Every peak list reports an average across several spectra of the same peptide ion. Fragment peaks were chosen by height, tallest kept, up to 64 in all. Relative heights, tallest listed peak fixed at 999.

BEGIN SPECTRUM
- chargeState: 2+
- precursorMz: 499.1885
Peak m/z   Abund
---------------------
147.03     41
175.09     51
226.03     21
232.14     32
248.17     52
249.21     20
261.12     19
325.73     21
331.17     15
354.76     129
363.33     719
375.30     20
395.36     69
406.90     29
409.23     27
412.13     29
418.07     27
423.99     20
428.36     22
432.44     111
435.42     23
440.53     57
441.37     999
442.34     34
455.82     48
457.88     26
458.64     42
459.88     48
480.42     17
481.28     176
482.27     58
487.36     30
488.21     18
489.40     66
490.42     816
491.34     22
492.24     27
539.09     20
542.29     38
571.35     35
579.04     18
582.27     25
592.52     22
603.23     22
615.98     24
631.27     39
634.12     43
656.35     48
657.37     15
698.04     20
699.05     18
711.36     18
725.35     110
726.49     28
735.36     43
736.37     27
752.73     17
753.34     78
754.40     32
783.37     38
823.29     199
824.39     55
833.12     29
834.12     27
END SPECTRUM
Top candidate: SSS[+79.9663]NM[+15.9949]FTK (prob. 99%)
Modifications: phosphorylation on S3 and oxidation on M5; Share of listed intensity explained: 47%
Interpreted peaks:
- parent-H2O^2+, 490.42
- y6-H3PO4^2+, 363.33
- y6, 823.29
- y6-H3PO4, 725.35
- b7-H3PO4, 753.34
- y3, 395.36
- y6 13C, 824.39
- y2, 248.17
- b2, 175.09
- y5, 656.35
- y4, 542.29
- b7-H3PO4 13C, 754.40
- y6^2+, 412.13
- y6-H3PO4 13C, 726.49
- b5, 603.23
- y5 13C, 657.37

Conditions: The origin of the sample is Plasmodium falciparum. Peptide fragmentation: CID. The fragment scans are low resolution (about ±0.5 m/z).